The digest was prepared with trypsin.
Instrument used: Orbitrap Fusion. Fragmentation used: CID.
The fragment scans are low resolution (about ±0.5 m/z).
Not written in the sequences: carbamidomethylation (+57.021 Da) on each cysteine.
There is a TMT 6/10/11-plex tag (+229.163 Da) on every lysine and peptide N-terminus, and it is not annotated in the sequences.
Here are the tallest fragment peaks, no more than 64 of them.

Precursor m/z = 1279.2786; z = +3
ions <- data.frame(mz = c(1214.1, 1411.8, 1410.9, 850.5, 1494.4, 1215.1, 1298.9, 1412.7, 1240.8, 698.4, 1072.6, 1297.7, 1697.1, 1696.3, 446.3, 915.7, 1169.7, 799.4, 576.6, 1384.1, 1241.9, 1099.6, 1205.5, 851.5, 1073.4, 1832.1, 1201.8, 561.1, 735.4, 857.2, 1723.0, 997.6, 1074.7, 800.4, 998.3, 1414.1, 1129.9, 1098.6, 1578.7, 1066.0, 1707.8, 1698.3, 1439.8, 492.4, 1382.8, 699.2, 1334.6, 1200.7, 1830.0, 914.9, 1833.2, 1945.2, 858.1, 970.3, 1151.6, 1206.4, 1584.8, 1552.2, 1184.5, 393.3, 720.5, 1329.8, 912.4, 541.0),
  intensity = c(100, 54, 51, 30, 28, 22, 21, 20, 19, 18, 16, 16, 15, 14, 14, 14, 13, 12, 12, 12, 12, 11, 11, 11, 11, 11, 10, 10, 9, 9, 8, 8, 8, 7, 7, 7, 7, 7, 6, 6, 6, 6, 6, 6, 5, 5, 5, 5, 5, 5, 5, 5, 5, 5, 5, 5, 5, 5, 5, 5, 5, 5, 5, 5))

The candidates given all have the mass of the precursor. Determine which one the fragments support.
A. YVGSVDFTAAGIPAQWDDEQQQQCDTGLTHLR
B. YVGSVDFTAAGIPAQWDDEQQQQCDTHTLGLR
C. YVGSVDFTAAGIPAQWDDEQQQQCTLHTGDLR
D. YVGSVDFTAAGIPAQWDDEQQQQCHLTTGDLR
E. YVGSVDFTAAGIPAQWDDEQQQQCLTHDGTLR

E
How many b and y ions does each candidate match? 19 for A, 19 for B, 21 for C, 20 for D and 24 for E.

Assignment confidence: 99%
Matched peaks: 393.3 = b(1) | 446.3 = y(4) | 492.4 = b(2) | 698.4 = y(6) | 735.4 = b(5) | 799.4 = y(7) | 800.4 = y(7)+i | 850.5 = b(6) | 851.5 = b(6)+i | 912.4 = y(8) | 914.9 = y(15)²⁺ | 997.6 = b(7) | 1072.6 = y(9) | 1073.4 = y(9)+i | 1098.6 = b(8) | 1129.9 = y(18)²⁺ | 1151.6 = b(9)-H2O | 1169.7 = b(9) | 1200.7 = y(10) | 1240.8 = b(10) | 1241.9 = b(10)+i | 1297.7 = b(11) | 1298.9 = y(22)²⁺ | 1410.9 = b(12) | 1439.8 = y(12)-NH3 | 1578.7 = b(14) | 1584.8 = y(13) | 1696.3 = b(28)²⁺